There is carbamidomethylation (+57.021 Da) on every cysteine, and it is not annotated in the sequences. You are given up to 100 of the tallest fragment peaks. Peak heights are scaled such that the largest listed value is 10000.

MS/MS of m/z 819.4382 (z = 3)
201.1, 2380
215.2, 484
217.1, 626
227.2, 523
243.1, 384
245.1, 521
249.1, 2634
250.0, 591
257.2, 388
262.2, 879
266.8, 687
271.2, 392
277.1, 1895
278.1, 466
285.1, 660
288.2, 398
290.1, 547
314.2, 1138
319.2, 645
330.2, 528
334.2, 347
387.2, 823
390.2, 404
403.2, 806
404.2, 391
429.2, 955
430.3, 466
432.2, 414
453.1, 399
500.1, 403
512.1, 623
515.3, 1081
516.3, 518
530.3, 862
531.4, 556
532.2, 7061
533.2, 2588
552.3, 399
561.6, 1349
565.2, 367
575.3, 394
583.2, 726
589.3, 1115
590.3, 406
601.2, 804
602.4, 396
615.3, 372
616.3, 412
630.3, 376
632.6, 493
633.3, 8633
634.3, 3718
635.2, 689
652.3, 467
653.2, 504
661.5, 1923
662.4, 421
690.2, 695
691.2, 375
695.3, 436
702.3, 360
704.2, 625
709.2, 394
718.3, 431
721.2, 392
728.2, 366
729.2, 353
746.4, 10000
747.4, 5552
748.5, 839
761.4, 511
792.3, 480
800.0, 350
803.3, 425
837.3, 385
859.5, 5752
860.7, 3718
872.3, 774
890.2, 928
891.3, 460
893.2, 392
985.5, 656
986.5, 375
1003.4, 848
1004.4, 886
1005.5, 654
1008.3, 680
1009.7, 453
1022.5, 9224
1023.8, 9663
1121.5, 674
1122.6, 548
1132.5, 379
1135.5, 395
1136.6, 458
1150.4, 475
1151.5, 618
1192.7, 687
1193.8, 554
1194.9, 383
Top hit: SLLDTACELFNGIYLITPFLR - 99%
Modifications: only the fixed ones; Chemical formula: C114H178N26O32S; Calculated mass: 2455.2821 Da; Explained intensity: 54%; Backbone bonds with an ion: 15 of 20; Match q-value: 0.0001; Protein: Bifunctional homocysteine S-methyltransferase/5,10-methylenetetrahydrofolate reductase (yitJ, O06745); Taxon: Bacillus subtilis; Order taken from the database: S1-L2, E8-L9, N11-G12, P18-F19, L20-R21
Fragment assignments:
- b2, 201.1
- y2, 288.2
- b3, 314.2
- b4, 429.2
- y4-NH3, 515.3
- b5, 530.3
- y4, 532.2
- y4 13C, 533.2
- b6-H2O, 583.2
- b6, 601.2
- b6 13C, 602.4
- y5-H2O, 615.3
- y5-NH3, 616.3
- y5, 633.3
- y5 13C, 634.3
- b12 2+, 661.5
- y6, 746.4
- y6 13C, 747.4
- b7, 761.4
- y7, 859.5
- b8-H2O, 872.3
- b9, 1003.4
- y8, 1022.5
- b10, 1150.4

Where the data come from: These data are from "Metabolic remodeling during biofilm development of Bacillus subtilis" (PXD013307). Sample origin: Bacillus subtilis subsp. subtilis NCIB 3610 = ATCC 6051 = DSM 10. The proteins underwent trypsin digestion. For these spectra the fragmentation method was HCD. Fragment tolerance: 0.5 m/z.